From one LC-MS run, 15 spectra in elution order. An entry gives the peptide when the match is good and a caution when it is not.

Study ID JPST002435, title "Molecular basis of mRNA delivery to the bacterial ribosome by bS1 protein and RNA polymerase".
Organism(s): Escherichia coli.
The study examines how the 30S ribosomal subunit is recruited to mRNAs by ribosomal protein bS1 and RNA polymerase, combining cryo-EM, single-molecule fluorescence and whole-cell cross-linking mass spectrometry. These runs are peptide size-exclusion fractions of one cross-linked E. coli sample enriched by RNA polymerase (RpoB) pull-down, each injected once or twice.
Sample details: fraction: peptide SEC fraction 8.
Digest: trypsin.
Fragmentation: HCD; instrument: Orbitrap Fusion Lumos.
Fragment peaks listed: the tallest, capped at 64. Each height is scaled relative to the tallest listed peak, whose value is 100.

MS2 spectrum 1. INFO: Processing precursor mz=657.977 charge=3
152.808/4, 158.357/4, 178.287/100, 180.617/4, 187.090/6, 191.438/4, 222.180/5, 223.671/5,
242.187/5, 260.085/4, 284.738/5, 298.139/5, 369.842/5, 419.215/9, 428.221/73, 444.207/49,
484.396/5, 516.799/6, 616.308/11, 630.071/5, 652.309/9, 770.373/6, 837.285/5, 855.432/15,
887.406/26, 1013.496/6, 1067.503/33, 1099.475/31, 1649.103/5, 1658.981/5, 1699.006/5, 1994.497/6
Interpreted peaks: none made
Peptide: no reliable match

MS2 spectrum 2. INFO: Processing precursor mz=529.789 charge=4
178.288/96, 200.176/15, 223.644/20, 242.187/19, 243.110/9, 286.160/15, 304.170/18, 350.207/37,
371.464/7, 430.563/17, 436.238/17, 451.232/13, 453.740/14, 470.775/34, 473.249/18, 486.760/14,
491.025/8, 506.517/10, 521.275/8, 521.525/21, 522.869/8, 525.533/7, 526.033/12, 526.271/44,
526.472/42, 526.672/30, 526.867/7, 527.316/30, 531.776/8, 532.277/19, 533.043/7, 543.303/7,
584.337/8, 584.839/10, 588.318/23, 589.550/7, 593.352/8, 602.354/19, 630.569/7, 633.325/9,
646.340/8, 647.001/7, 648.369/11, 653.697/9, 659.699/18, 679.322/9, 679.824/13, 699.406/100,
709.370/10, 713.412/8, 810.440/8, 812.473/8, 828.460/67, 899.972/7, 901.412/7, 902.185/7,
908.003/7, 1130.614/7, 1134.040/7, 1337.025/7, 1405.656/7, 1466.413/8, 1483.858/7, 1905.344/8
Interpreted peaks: none made
Peptide: unassigned

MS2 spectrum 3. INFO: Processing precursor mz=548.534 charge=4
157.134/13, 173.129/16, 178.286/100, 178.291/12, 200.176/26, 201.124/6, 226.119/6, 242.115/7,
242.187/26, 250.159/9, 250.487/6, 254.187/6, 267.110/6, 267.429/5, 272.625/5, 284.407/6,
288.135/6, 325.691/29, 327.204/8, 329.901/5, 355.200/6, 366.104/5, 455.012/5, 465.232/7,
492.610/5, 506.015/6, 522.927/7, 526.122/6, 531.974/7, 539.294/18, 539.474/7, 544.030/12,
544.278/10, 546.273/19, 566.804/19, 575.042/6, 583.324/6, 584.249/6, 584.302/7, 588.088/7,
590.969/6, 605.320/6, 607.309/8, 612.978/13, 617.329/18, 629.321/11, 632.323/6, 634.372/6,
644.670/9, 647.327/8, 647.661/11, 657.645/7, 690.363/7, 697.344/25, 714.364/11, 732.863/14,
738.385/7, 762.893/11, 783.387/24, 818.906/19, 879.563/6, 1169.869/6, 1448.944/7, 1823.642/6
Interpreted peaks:
* 566.804 = y11²⁺
* 617.329 = y12²⁺
* 697.344 = y13²⁺
* 465.232 = y13³⁺
* 732.863 = y14²⁺
* 783.387 = y15²⁺
* 818.906 = y16²⁺
* 546.273 = y16³⁺
* 612.978 = y18³⁺
* 242.115 = b3
* 355.200 = b4
* 327.204 = a4
* 544.030 = parent-H2O⁴⁺
* 544.278 = parent-NH3⁴⁺
Peptide: GPSISIATAC(cam)TSGVHNIGHAAR(me) (prob. 30%); alternatively none of these (prob. 70%)

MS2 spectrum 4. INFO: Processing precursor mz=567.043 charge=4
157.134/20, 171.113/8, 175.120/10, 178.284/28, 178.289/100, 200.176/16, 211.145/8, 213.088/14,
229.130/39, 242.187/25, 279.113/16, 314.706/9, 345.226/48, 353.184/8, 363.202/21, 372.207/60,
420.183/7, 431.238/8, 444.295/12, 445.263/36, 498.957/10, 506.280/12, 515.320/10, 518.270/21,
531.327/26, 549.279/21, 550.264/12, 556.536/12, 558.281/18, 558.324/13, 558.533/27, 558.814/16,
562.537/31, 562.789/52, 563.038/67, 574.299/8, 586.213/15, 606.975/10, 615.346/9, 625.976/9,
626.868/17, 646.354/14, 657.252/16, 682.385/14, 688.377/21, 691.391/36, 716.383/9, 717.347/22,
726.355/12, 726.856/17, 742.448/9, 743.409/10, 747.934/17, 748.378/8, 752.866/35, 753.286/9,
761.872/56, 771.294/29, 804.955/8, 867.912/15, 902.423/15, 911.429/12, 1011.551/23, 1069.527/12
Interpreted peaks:
* 515.320 = y5
* 1011.551 = y11
* 506.280 = y11²⁺
* 626.868 = y13²⁺
* 691.391 = y14²⁺
* 747.934 = y15²⁺
* 498.957 = y15³⁺
* 804.955 = y16²⁺
* 586.213 = b5
* 657.252 = b6
* 771.294 = b7
* 726.856 = b13²⁺
* 682.385 = y14-H2O²⁺
* 753.286 = b7-H2O
* 562.537 = parent-H2O⁴⁺
* 562.789 = parent-NH3⁴⁺
* 563.038 = parent-NH3⁴⁺+i
Peptide: EHGMMANIEIKPTTGT(-h2o)GPLTGK (prob. 15%); alternatively EHGMMANIEIKPTT(-h2o)GTGPLTGK (prob. 15%); alternatively none of these (prob. 70%)

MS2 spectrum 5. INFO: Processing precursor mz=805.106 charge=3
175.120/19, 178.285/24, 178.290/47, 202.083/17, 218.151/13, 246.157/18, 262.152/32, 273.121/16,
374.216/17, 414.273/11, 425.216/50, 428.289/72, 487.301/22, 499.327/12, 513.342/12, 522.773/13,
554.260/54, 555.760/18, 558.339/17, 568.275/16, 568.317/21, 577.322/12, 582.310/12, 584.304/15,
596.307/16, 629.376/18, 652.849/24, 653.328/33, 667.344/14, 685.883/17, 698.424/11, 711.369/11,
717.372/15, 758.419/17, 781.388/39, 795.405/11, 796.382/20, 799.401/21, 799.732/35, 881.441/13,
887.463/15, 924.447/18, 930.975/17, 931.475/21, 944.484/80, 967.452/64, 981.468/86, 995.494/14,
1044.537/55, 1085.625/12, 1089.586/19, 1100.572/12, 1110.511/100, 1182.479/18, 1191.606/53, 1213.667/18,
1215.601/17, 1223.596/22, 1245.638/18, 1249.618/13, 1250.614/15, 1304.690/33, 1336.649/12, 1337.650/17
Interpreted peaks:
* 246.157 = y2
* 374.216 = y3
* 487.301 = y4
* 558.339 = y5
* 629.376 = y6
* 758.419 = y7
* 887.463 = y8
* 944.484 = y9
* 1100.572 = y11
* 1215.601 = y12
* 1085.625 = b10
* 685.883 = b13²⁺
Peptide: VVINKDTTTIIDGVGEEAAIQGR(me) (prob. 75%); alternatively none of these (prob. 25%)

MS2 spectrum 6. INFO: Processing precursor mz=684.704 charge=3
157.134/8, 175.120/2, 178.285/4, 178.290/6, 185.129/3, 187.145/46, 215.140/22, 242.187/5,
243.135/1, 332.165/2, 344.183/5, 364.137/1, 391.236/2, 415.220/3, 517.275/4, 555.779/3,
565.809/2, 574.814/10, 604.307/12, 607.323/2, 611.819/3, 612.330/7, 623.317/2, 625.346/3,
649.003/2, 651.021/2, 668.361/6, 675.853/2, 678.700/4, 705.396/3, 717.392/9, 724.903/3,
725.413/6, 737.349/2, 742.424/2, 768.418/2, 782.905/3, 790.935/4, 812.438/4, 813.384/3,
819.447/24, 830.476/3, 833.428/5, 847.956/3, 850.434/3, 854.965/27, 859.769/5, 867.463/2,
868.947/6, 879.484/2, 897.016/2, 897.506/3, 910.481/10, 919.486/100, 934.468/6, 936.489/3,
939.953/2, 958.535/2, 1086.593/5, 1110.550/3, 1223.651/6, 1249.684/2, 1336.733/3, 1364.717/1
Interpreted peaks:
* 175.120 = y1
* 517.275 = y5
* 604.307 = y6
* 717.392 = y7
* 830.476 = y8
* 958.535 = y9
* 1086.593 = y10
* 1223.651 = y11
* 612.330 = y11²⁺
* 1336.733 = y12
* 725.413 = y13²⁺
* 790.935 = y14²⁺
* 819.447 = y15²⁺
* 854.965 = y16²⁺
* 919.486 = y17²⁺
* 651.021 = y18³⁺
* 215.140 = b2
* 344.183 = b3
* 415.220 = b4
* 611.819 = b11²⁺
* 668.361 = b12²⁺
* 724.903 = b13²⁺
* 768.418 = b14²⁺
* 910.481 = y17-H2O²⁺
* 187.145 = a2
* 678.700 = parent-H2O³⁺
* 243.135 = int(IE)
Peptide: TIEAGMILHQQLLSGAAE(me)R (prob. 85%); alternatively none of these (prob. 15%)
Modifications: methylation on E18; Intensity explained: 73%; Order not shown by the fragments: G15-E18

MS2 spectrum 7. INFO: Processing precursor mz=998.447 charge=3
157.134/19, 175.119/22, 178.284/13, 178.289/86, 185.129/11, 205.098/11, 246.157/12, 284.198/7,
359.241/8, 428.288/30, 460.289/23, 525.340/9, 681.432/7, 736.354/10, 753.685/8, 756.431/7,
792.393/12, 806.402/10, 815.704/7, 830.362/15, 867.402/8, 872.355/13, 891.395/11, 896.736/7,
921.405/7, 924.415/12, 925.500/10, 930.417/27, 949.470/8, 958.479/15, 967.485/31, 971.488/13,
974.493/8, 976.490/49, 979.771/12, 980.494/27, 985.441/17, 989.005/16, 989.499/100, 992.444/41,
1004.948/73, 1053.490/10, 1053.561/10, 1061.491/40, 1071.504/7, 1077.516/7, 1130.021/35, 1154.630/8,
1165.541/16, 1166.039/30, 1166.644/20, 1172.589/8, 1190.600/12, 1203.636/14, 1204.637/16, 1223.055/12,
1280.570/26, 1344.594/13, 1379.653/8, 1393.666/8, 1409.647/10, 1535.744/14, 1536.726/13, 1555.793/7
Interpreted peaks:
* 175.119 = y1
* 736.354 = y12²⁺
* 1004.948 = y16²⁺
* 1061.491 = y17²⁺
* 1130.021 = y18²⁺
* 1165.541 = y19²⁺
* 1223.055 = y20²⁺
* 1280.570 = y21²⁺
* 1344.594 = y22²⁺
* 896.736 = y22³⁺
* 930.417 = y23³⁺
* 205.098 = b2
* 872.355 = b8
* 985.441 = b9
* 992.444 = parent-H2O³⁺
* 1166.039 = y19²⁺+i
Peptide: GFTQDDAHIFC(cam)TEEQIRDEVN(-nh3)GC(cam)IR (prob. 30%); alternatively GFTQDDAHIFC(cam)TEEQ(-nh3)IRDEVNGC(cam)IR (prob. 5%); alternatively none of these (prob. 65%)

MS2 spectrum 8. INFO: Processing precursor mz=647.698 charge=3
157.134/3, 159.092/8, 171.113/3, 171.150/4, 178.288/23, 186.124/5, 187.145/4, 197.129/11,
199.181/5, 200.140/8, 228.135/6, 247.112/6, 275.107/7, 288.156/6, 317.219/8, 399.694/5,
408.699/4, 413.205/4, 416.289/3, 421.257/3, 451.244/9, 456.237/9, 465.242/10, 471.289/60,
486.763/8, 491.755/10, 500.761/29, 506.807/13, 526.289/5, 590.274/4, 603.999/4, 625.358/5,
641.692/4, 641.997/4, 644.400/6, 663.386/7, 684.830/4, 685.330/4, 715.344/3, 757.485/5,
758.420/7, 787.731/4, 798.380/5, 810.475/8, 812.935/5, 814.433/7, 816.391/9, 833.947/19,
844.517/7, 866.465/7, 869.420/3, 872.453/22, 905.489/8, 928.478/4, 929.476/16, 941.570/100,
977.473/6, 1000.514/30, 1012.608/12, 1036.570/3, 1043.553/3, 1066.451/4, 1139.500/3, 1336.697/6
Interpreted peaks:
* 317.219 = y3
* 416.289 = y4
* 644.400 = y6
* 757.485 = y7
* 844.517 = y8
* 941.570 = y9
* 471.289 = y9²⁺
* 1012.608 = y10
* 506.807 = y10²⁺
* 715.344 = b6
* 816.391 = b7
* 408.699 = b7²⁺
* 929.476 = b8
* 465.242 = b8²⁺
* 1000.514 = b9
* 500.761 = b9²⁺
* 812.935 = b15²⁺
* 905.489 = b17²⁺
* 798.380 = b7-H2O
* 399.694 = b7-H2O²⁺
* 456.237 = b8-H2O²⁺
* 491.755 = b9-H2O²⁺
* 641.692 = parent-H2O³⁺
* 186.124 = int(GK)
* 413.205 = int(PSLD)
* 526.289 = int(PSLDL)
* 625.358 = int(PSLDLV)
* 159.092 = immonium W
Peptide: WKE(me)GEATLAPSLDLVGKI (prob. 40%); alternatively WKEGE(me)ATLAPSLDLVGKI (prob. 40%); alternatively WK(me)EGEATLAPSLDLVGKI (prob. 5%); alternatively none of these (prob. 15%)

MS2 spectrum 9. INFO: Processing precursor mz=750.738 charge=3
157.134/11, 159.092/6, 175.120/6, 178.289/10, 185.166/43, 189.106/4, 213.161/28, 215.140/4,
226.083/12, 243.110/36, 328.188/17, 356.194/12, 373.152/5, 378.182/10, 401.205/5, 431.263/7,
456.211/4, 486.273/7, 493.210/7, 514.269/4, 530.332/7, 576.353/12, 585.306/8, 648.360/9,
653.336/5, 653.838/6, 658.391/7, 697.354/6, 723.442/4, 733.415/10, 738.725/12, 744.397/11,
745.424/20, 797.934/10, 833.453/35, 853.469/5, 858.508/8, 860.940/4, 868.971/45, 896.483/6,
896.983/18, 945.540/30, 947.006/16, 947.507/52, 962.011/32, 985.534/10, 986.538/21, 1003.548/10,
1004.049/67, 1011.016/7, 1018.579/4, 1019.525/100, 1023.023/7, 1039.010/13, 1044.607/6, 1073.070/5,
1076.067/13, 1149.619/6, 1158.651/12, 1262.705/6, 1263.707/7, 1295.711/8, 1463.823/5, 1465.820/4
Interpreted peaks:
* 175.120 = y1
* 431.263 = y3
* 530.332 = y4
* 658.391 = y5
* 745.424 = y6
* 858.508 = y7
* 945.540 = y8
* 1044.607 = y9
* 1158.651 = y10
* 1295.711 = y11
* 648.360 = y11²⁺
* 1465.820 = y13
* 733.415 = y13²⁺
* 797.934 = y14²⁺
* 833.453 = y15²⁺
* 868.971 = y16²⁺
* 962.011 = y17²⁺
* 1019.525 = y18²⁺
* 1076.067 = y19²⁺
* 213.161 = b2
* 328.188 = b3
* 514.269 = b4
* 585.306 = b5
* 653.336 = b12²⁺
* 860.940 = b16²⁺
* 1011.016 = y18-NH3²⁺
* 185.166 = a2
* 486.273 = a4
* 373.152 = int(DWA)
* 159.092 = immonium W
* 653.838 = b12²⁺+i
Peptide: VLDWAAEGLHNVSISQVE(me)LR (prob. 85%); alternatively none of these (prob. 15%)
Modifications: methylation on E18; Intensity explained: 55%; Order not shown by the fragments: G8-L9, E18-L19

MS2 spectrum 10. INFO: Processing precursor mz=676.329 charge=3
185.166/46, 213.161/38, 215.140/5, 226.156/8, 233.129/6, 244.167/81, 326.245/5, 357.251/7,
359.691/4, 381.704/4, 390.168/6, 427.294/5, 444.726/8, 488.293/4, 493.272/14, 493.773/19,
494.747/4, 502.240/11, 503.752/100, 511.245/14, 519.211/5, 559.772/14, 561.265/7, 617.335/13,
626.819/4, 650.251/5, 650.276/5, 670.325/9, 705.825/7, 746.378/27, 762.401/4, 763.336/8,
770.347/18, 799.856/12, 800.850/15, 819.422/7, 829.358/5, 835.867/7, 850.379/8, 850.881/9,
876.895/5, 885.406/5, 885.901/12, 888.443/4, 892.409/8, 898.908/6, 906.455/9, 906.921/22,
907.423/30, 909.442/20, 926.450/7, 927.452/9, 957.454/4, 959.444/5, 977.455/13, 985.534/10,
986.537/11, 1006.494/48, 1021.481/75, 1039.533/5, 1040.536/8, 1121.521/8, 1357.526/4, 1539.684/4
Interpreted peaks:
* 244.167 = y2
* 357.251 = y3
* 488.293 = y4
* 617.335 = y5
* 746.378 = y6
* 909.442 = y7
* 1006.494 = y8
* 503.752 = y8²⁺
* 1121.521 = y9
* 561.265 = y9²⁺
* 800.850 = y14²⁺
* 957.454 = y17²⁺
* 213.161 = b2
* 326.245 = b3
* 427.294 = b4
* 762.401 = b7
* 819.422 = b8
* 906.455 = b9
* 1021.481 = b10
* 1539.684 = b14
* 226.156 = y2-H2O
* 892.409 = y7-NH3
* 494.747 = y8-H2O²⁺
* 898.908 = y16-H2O²⁺
* 888.443 = b9-H2O
* 185.166 = a2
* 670.325 = parent-H2O³⁺
* 215.140 = int(IT)
* 390.168 = int(PYE)
* 519.211 = int(PYEE)
* 650.251 = int(PYEEM)
* 763.336 = int(PYEEMI)
Peptide: LVITPVDGSDPYEEMIPK with an aluminium ion in place of three protons (+23.958 Da) (unlocalised) (prob. 90%)

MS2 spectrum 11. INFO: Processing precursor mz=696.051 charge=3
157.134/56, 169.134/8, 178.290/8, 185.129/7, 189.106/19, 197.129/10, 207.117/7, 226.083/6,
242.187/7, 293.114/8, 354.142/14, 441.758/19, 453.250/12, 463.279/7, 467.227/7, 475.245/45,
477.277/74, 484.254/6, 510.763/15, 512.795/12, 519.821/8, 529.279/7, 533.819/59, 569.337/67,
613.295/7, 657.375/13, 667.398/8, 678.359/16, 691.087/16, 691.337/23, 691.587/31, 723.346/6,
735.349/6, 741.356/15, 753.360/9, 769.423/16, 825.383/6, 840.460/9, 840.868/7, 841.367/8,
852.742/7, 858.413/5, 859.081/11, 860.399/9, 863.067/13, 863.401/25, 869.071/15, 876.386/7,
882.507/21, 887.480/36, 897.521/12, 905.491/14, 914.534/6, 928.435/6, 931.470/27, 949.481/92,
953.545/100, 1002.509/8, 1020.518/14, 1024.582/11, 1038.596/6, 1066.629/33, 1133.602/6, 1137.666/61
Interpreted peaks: none made
Peptide: unknown

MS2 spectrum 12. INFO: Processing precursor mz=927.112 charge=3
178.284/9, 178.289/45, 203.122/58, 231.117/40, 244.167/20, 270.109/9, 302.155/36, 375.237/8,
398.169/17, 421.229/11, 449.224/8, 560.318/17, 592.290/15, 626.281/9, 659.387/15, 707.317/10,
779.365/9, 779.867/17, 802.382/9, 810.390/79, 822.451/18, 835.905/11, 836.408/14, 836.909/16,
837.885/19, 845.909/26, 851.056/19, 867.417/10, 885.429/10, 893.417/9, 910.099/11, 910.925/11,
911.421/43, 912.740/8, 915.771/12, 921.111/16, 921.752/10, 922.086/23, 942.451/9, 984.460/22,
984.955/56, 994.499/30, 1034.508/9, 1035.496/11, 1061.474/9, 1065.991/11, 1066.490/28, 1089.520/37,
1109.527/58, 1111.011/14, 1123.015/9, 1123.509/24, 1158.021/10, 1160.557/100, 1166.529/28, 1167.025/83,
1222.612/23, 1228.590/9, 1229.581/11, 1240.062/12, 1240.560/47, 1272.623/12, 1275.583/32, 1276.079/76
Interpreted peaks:
* 375.237 = y3
* 560.318 = y5
* 659.387 = y6
* 822.451 = y7
* 994.499 = y9
* 1109.527 = y10
* 1222.612 = y11
* 810.390 = y15²⁺
* 845.909 = y16²⁺
* 885.429 = b8
* 942.451 = b9
* 1089.520 = b10
* 1160.557 = b11
* 779.365 = b15²⁺
* 835.905 = b16²⁺
* 893.417 = b17²⁺
* 836.909 = y16-H2O²⁺
* 910.925 = y17-NH3²⁺
* 867.417 = b8-H2O
* 921.111 = parent-H2O³⁺
* 270.109 = int(PGD)
* 398.169 = int(PGDQ)
* 626.281 = int(PGDQLD)
* 779.867 = b15²⁺+i
* 836.408 = b16²⁺+i
Peptide: FD(-h2o)GFVHSIGFAPGDQLDGDYVNAVTR (prob. 20%); alternatively FDGFVHS(-h2o)IGFAPGDQLDGDYVNAVTR (prob. 15%); alternatively none of these (prob. 65%)

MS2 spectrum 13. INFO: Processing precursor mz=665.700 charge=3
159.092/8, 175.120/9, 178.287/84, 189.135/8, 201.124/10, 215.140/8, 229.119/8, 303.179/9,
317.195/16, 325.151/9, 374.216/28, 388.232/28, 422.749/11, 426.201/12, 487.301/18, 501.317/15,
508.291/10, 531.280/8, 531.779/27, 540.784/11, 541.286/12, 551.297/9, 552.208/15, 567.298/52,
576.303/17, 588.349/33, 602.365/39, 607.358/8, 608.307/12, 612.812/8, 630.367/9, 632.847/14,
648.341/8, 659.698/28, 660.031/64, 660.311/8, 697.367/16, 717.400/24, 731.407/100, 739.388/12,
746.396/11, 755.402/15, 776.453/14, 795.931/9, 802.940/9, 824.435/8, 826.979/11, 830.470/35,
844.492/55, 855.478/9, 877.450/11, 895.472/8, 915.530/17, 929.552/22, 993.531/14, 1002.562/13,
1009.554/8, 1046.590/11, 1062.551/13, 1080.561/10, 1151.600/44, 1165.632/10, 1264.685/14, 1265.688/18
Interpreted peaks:
* 175.120 = y1
* 303.179 = y2
* 374.216 = y3
* 487.301 = y4
* 588.349 = y5
* 844.492 = y7
* 422.749 = y7²⁺
* 915.530 = y8
* 1002.562 = y9
* 1165.632 = y10
* 531.280 = b5
* 830.470 = b8
* 993.531 = b9
* 1080.561 = b10
* 540.784 = b10²⁺
* 1151.600 = b11
* 576.303 = b11²⁺
* 1264.685 = b12
* 632.847 = b12²⁺
* 795.931 = y14-NH3²⁺
* 1062.551 = b10-H2O
* 531.779 = b10-H2O²⁺
* 567.298 = b11-H2O²⁺
* 659.698 = parent-H2O³⁺
* 660.031 = parent-NH3³⁺
* 201.124 = int(SI)
* 215.140 = int(TL)
* 541.286 = b10²⁺+i
* 1265.688 = b12+i
Peptide: KSTAE(me)SIVYSALE(me)TLAQR (prob. 50%); alternatively KSTAE(me)SIVYSALETLAQR(me) (prob. 25%); alternatively K(me)STAESIVYSALE(me)TLAQR (prob. 5%); alternatively none of these (prob. 20%)

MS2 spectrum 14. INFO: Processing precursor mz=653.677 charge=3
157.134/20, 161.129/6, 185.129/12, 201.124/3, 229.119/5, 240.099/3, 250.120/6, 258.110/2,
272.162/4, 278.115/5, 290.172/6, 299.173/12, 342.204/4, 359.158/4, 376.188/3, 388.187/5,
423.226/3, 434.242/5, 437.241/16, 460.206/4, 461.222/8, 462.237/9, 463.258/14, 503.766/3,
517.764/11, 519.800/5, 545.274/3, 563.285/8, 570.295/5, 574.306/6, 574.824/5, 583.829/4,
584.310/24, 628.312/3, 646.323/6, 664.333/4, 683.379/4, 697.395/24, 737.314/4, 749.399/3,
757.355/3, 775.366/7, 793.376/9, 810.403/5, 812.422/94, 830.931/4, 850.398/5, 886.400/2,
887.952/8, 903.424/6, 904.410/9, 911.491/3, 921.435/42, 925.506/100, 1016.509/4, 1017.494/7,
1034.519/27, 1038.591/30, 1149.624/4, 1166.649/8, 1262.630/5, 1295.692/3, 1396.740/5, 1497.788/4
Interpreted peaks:
* 290.172 = y2
* 437.241 = y3
* 584.310 = y4
* 697.395 = y5
* 812.422 = y6
* 925.506 = y7
* 463.258 = y7²⁺
* 1038.591 = y8
* 519.800 = y8²⁺
* 1166.649 = y9
* 583.829 = y9²⁺
* 1295.692 = y10
* 1396.740 = y11
* 1497.788 = y12
* 749.399 = y12²⁺
* 830.931 = y13²⁺
* 887.952 = y14²⁺
* 185.129 = b2
* 299.173 = b3
* 462.237 = b4
* 563.285 = b5
* 664.333 = b6
* 793.376 = b7
* 921.435 = b8
* 1034.519 = b9
* 1262.630 = b11
* 272.162 = y2-H2O
* 1149.624 = y9-NH3
* 574.824 = y9-H2O²⁺
* 545.274 = b5-H2O
* 646.323 = b6-H2O
* 775.366 = b7-H2O
* 903.424 = b8-H2O
* 904.410 = b8-NH3
* 1016.509 = b9-H2O
* 1017.494 = b9-NH3
* 157.134 = a2
* 434.242 = a4
* 201.124 = int(LD-CO)
* 229.119 = int(LD)
* 240.099 = int(EQ-H2O)
* 250.120 = int(NY-CO)
* 258.110 = int(EQ)
* 278.115 = int(NY)
* 342.204 = int(ILD)
* 359.158 = int(TEQ)
* 376.188 = int(DLF)
* 460.206 = int(TTEQ)
Peptide: ALNYTTEQILDLFFE(me)K (prob. 70%); alternatively ALNYTTEQILDLFFEK(me) (prob. 20%)

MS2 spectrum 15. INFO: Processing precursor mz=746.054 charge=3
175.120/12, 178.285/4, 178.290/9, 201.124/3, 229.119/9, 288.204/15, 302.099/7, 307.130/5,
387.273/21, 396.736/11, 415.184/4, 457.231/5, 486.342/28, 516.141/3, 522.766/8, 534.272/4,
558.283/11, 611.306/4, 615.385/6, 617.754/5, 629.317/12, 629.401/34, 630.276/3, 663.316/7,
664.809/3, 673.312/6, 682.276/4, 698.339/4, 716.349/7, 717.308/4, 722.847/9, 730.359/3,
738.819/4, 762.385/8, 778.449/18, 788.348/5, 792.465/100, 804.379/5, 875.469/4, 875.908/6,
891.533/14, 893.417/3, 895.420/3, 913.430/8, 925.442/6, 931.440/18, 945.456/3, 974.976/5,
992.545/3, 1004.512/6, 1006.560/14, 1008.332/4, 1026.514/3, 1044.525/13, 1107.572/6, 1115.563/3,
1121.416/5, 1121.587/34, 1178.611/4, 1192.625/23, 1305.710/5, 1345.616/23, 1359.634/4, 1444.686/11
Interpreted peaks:
* 175.120 = y1
* 288.204 = y2
* 387.273 = y3
* 486.342 = y4
* 629.401 = y5
* 792.465 = y6
* 396.736 = y6²⁺
* 891.533 = y7
* 1006.560 = y8
* 1121.587 = y9
* 1192.625 = y10
* 1305.710 = y11
* 1004.512 = y18²⁺
* 229.119 = b2
* 457.231 = b4
* 558.283 = b5
* 629.317 = b6
* 716.349 = b7
* 931.440 = b9
* 1044.525 = b10
* 1115.563 = b11
* 1345.616 = b13
* 1444.686 = b14
* 611.306 = b6-H2O
* 698.339 = b7-H2O
* 913.430 = b9-H2O
* 1026.514 = b10-H2O
* 201.124 = a2
* 302.099 = int(ADD)
* 307.130 = int(YE(me))
* 415.184 = int(LADD)
Peptide: LDLDTASSQLADDVYE(me)VVLR (prob. 90%)
Modifications: methylation on E16; Intensity explained: 73%; Order not shown by the fragments: L1-D2, L3-D4, S8-Q9